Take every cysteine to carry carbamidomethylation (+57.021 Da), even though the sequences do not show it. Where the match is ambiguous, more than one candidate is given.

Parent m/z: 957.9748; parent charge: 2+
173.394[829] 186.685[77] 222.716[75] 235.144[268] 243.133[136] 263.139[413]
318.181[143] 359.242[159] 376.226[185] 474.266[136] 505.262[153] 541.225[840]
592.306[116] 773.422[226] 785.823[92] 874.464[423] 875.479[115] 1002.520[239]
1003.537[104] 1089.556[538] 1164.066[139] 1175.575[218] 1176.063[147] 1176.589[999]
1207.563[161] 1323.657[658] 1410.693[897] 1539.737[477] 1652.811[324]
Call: YVLESFSSQTAEVDALR
Confidence in the match: firm, 99%
Next best: none
Molecular formula: C84H131N21O30; Calculated mass: 1913.9371 Da; Precursor error: -1.1 ppm; Share of listed intensity explained: 68%; Bond coverage: 11 of 16; Taxon: Ferrimicrobium acidiphilum; Neutral mass: 1913.935 Da; Order not fixed by the main ion series: Y1-V2, A11-V13, A15-R17
Annotated peaks: a2 (235.14); internal LE (243.13); b2 (263.14); y3 (359.24); b3 (376.23); y4 (474.27); b4 (505.26); b5 (592.31); y7 (773.42); y8 (874.46); y9 (1002.52); y10 (1089.56); y11 (1176.59); y12 (1323.66); y13 (1410.69); y14 (1539.74); y15 (1652.81)

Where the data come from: Taxon: Ferrimicrobium acidiphilum DSM 19497. Experimental condition: run type: fraction series; strain: DSM 19497; material: cells; fraction: basic reverse phase fraction 10. The proteins had been digested by trypsin. Acquisition: HCD on Orbitrap Fusion.